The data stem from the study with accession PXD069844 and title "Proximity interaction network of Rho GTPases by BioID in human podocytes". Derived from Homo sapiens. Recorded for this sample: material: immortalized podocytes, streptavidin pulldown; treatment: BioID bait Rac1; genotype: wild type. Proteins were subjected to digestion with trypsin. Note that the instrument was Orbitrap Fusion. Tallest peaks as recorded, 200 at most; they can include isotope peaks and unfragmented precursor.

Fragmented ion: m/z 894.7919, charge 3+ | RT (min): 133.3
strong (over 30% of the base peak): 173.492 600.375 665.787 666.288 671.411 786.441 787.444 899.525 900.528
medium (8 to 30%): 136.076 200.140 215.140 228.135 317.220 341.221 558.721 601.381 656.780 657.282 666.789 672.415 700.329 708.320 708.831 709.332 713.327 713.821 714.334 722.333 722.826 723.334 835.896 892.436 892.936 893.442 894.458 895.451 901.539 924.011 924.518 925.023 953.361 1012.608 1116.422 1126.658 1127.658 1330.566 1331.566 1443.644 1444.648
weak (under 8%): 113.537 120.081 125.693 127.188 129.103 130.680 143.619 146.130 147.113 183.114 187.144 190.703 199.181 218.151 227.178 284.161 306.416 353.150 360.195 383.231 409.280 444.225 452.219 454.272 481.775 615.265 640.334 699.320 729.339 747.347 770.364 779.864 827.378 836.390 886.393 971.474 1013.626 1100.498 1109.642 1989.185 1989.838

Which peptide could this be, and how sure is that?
{"LTYAQHQEEDDLLNLIDAPSVVAK": "99%"}

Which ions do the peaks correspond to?
147.113 -> y1; 218.151 -> y2; 317.220 -> y3; 600.375 -> y6; 671.411 -> y7; 786.441 -> y8; 899.525 -> y9; 1012.608 -> y10; 1126.658 -> y11; 215.140 -> b2; 971.474 -> b8; 1100.498 -> b9; 1330.566 -> b11; 665.787 -> b11++; 1443.644 -> b12; 722.333 -> b12++; 835.896 -> b14++; 892.436 -> b15++; 129.103 -> y1-H2O; 200.140 -> y2-H2O; 1109.642 -> y11-NH3; 360.195 -> b3-H2O; 656.780 -> b11-H2O++; 657.282 -> b11-NH3++; 713.327 -> b12-H2O++; 770.364 -> b13-NH3++; 827.378 -> b14-NH3++; 187.144 -> a2; 199.181 -> int LL-CO; 227.178 -> int LL; 228.135 -> int LN; 284.161 -> int PSV; 341.221 -> int LLN; 383.231 -> int PSVV; 454.272 -> int PSVVA; 136.076 -> immonium Y; 601.381 -> y6 isotope; 666.288 -> b11++ isotope; 666.789 -> b11++ 2nd isotope; 672.415 -> y7 isotope; 787.444 -> y8 isotope; 892.936 -> b15++ isotope; 893.442 -> b15++ 2nd isotope; 900.528 -> y9 isotope; 901.539 -> y9 2nd isotope; 1127.658 -> y11 isotope; 1331.566 -> b11 isotope; 1444.648 -> b12 isotope

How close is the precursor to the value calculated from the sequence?
The error is -0.4 ppm, given a calculated m/z of 894.7922.

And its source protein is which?
Rhophilin-2 (RHPN2, Q8IUC4), residues 452 to 475.

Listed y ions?
y1, y2, y3, y6, y7, y8, y9, y10 and y11.

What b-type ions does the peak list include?
b2, b8, b9, b11, b12, b14 and b15.